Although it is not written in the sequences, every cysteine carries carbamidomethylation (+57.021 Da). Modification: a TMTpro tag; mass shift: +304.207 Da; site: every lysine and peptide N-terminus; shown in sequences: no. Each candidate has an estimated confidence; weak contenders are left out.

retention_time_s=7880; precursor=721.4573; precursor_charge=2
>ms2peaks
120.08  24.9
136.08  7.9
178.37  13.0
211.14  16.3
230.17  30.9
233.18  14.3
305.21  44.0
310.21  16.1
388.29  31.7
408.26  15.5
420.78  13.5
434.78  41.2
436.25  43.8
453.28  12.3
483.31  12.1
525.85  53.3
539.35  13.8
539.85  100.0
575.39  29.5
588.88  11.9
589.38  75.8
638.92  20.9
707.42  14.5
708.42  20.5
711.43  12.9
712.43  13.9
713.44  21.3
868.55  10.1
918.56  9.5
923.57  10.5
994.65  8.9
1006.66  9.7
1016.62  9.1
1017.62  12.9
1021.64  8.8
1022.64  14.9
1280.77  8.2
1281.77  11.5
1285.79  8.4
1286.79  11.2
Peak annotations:
- y6, 1006.66
- b1, 436.25
- b2, 868.55
- b4++, 539.85
- b5++, 589.38
- b6++, 638.92
- a1, 408.26
- PLV internal, 310.21
- immonium F, 120.08
- tag ion, 305.21
Call: MKPLVVF
Assignment confidence: 95%
PTMs: only the fixed ones | Calculated monoisotopic mass: 1440.9024 Da | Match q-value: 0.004 | Species: Mus musculus | Stretches of unproven order: P3-L4

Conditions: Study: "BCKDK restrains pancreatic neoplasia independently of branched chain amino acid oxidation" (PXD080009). Sample: Mus musculus. Experimental condition: material: pancreas tissue; extract: phosphopeptide enrichment (Fe-NTA). The proteins underwent trypsin digestion. Instrument and fragmentation method: Orbitrap Fusion Lumos, HCD.